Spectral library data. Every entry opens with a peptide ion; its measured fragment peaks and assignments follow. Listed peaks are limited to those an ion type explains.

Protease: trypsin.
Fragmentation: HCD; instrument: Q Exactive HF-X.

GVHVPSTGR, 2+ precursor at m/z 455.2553
pico 110.0731 intens. 28 = imm. H; pico 129.1042 intens. 12 = a2
pico 209.1428 intens. 13 = int(VH-28); pico 237.1380 intens. 19 = int(VH)
pico 276.1492 intens. 13 = b3-18; pico 294.1601 intens. 53 = b3
pico 365.2346 intens. 6 = a4; pico 377.2089 intens. 16 = y7^2
pico 393.2298 intens. 10 = b4; pico 517.2800 intens. 100 = y5
pico 616.3501 intens. 22 = y6; pico 753.4103 intens. 4 = y7
ID confidence: almost certain

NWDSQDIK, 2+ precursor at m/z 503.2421
pico 101.0728 intens. 9 = imm. Q; pico 129.1041 intens. 44 = y1-18
pico 130.0882 intens. 21 = y1-17; pico 147.1149 intens. 46 = y1
pico 159.0937 intens. 40 = imm. W; pico 244.0962 intens. 8 = int(QD)
pico 260.2003 intens. 59 = y2; pico 273.1384 intens. 90 = a2
pico 284.1062 intens. 17 = b2-17; pico 301.1333 intens. 13 = b2
pico 331.1290 intens. 11 = int(DSQ); pico 375.2288 intens. 15 = y3
pico 437.7073 intens. 11 = y7-17^2; pico 446.1581 intens. 28 = int(DSQD)
pico 590.3222 intens. 44 = y5; pico 705.3509 intens. 100 = y6
pico 891.4348 intens. 13 = y7
ID confidence: almost certain